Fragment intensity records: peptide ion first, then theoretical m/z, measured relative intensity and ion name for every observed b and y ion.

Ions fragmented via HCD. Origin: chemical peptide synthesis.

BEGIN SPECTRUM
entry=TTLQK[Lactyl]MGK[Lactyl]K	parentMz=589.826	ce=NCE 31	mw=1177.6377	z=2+
1077.597|13 y8
1032.539|48 b8
976.550|873 y7
863.466|568 y6
832.423|8 b7
775.402|155 b6
735.407|927 y5
644.361|89 b5
539.302|110 y8^2+
535.291|709 y4
516.773|10 b8^2+
488.778|141 y7^2+
444.245|100 b4
432.236|204 y6^2+
404.250|557 y3
368.207|59 y5^2+
347.229|577 y2
316.187|93 b3
203.103|867 b2
147.113|999 y1
END SPECTRUM

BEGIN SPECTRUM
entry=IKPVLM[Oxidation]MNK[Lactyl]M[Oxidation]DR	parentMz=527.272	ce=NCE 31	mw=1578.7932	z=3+
1241.569|46 y9
1143.626|18 b9
1142.500|254 y8
1029.416|220 y7
943.510|11 b8
882.381|721 y6
829.467|24 b7
751.340|917 y5
733.862|268 y11^2+
698.427|148 b6
669.814|794 y10^2+
637.297|603 y4
571.754|118 y8^2+
551.392|115 b5
515.212|132 y7^2+
441.694|71 y6^2+
438.307|117 b4
437.181|694 y3
376.174|86 y5^2+
349.717|145 b6^2+
339.239|20 b3
319.152|56 y4^2+
290.146|387 y2
276.199|51 b5^2+
242.186|734 b2
175.119|999 y1
END SPECTRUM

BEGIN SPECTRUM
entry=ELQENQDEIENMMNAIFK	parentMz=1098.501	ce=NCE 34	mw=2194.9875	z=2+
1825.810|92 y15
1696.767|83 y14
1582.724|76 y13
1454.665|316 y12
1339.638|241 y11
1210.596|270 y10
1097.512|710 y9
968.469|348 y8
854.426|237 y7
723.386|388 y6
614.278|115 b5
592.345|451 y5
500.235|81 b4
478.302|422 y4
407.265|366 y3
371.193|418 b3
294.181|999 y2
243.134|265 b2
147.113|499 y1
END SPECTRUM

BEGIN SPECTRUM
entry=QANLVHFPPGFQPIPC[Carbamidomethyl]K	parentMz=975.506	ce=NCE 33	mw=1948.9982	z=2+
1424.714|117 y12
1336.680|135 b12
1287.655|111 y11
1140.587|560 y10
946.482|74 y8
810.426|288 b7
663.357|243 b6
614.333|130 y5
526.298|66 b5
427.230|113 b4
404.196|999 y3
314.146|122 b3
307.143|242 y2
200.103|102 b2
147.113|170 y1
END SPECTRUM

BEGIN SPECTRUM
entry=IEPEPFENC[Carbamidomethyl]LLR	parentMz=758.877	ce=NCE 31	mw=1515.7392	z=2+
1403.662|3 y11
1274.620|282 y10
1177.567|63 y9
1048.524|952 y8
951.472|175 y7
804.403|152 y6
675.361|146 y5
637.814|103 y10^2+
589.287|30 y9^2+
566.282|14 b5
561.318|34 y4
524.766|999 y8^2+
476.239|22 y7^2+
401.287|30 y3
340.187|10 b3
288.203|50 y2
243.134|364 b2
175.119|331 y1
END SPECTRUM

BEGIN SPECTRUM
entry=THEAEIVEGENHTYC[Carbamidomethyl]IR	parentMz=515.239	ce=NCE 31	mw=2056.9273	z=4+
1149.511|3 y9
963.447|9 y7
849.404|80 y6
810.378|30 y13^2+
780.389|45 b7
745.856|33 y12^2+
712.345|351 y5
689.314|224 y11^2+
681.320|639 b6
639.780|878 y10^2+
611.297|178 y4
575.259|502 y9^2+
568.236|862 b5
483.730|79 b9^2+
483.220|14 b13^3+
482.227|145 y7^2+
459.879|50 y11^3+
455.219|4 b8^2+
448.234|200 y3
439.194|137 b4
425.205|178 y6^2+
390.698|25 b7^2+
368.156|264 b3
288.203|27 y2
284.622|5 b5^2+
239.114|300 b2
175.119|999 y1
144.605|17 y2^2+
END SPECTRUM

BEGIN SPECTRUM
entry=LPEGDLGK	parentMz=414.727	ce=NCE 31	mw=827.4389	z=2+
715.362|306 y7
625.319|25 b6
618.309|199 y6
512.235|30 b5
489.267|113 y5
432.245|15 y4
358.185|999 y7^2+
340.187|17 b3
317.218|158 y3
309.658|12 y6^2+
211.144|47 b2
204.134|83 y2
147.113|395 y1
END SPECTRUM

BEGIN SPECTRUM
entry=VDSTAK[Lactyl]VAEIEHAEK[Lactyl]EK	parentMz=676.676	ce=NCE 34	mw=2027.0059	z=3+
1625.838|24 y13
1554.801|86 y12
1354.685|508 y11
1255.616|999 y10
1184.579|352 y9
1055.537|374 y8
964.976|106 y16^2+
942.453|440 y7
907.463|125 y15^2+
863.947|75 y14^2+
844.441|13 b8
813.423|670 y13^2+
813.410|670 y6
777.904|358 y12^2+
773.404|19 b7
677.846|430 y11^2+
676.351|385 y5
674.336|60 b6
628.312|454 y10^2+
605.314|180 y4
592.793|91 y9^2+
528.272|113 y8^2+
476.271|198 y3
474.219|25 b5
471.730|28 y7^2+
407.209|113 y6^2+
403.182|19 b4
302.135|98 b3
276.155|114 y2
215.103|596 b2
147.113|178 y1
END SPECTRUM

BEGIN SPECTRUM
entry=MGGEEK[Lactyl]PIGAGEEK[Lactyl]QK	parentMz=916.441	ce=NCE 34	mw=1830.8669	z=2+
1128.589|724 y10
918.453|999 y8
790.394|168 y6
604.330|138 y4
504.176|107 b5
475.287|90 y3
375.133|145 b4
147.113|99 y1
END SPECTRUM

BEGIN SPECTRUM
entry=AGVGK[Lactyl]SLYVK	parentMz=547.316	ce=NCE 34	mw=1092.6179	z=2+
1022.588|66 y9
965.567|83 y8
866.498|999 y7
809.477|137 y6
685.388|12 b7
609.361|332 y5
522.329|88 y4
485.272|48 b5
483.287|36 y8^2+
433.753|29 y7^2+
409.245|179 y3
405.242|28 y6^2+
285.156|30 b4
246.181|131 y2
228.134|125 b3
147.113|256 y1
129.066|90 b2
END SPECTRUM

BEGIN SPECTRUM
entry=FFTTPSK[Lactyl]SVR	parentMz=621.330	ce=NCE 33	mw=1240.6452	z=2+
1094.584|54 y9
947.516|783 y8
846.468|263 y7
745.420|999 y6
648.367|73 y5
561.336|21 y4
423.738|23 y7^2+
396.192|49 b3
373.214|236 y6^2+
361.219|35 y3
295.144|220 b2
274.187|12 y2
175.119|80 y1
END SPECTRUM

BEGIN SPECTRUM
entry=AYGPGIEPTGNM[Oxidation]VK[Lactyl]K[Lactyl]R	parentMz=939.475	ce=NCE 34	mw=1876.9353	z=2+
1319.662|468 y10
1190.620|999 y9
992.519|91 y7
793.914|161 y13^2+
674.420|102 y4
660.335|94 y10^2+
595.814|168 y9^2+
575.351|123 y3
559.287|99 b6
375.235|107 y2
175.119|296 y1
END SPECTRUM

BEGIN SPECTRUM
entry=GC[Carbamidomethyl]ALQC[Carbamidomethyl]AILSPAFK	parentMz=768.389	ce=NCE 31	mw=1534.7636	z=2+
1389.665|22 b13
1318.719|40 y12
1247.682|210 y11
1134.598|267 y10
1006.539|366 y9
987.475|202 b9
874.391|87 b8
846.508|225 y8
775.471|138 y7
761.307|47 b7
662.387|324 y6
567.802|11 y10^2+
549.303|436 y5
530.239|98 b5
462.271|957 y4
402.181|158 b4
365.218|409 y3
294.181|251 y2
289.096|999 b3
218.059|454 b2
147.113|966 y1
END SPECTRUM

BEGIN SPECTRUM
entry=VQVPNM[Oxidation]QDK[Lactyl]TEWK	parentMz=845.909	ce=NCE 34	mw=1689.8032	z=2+
1463.683|32 y11
1364.615|230 y10
1267.562|47 y9
1229.583|20 b10
1153.519|41 y8
1006.484|68 y7
878.425|84 y6
763.398|78 y5
732.345|30 y11^2+
682.811|207 y10^2+
634.285|22 y9^2+
563.282|73 y4
462.235|31 y3
333.192|114 y2
327.203|98 b3
228.134|999 b2
147.113|114 y1
END SPECTRUM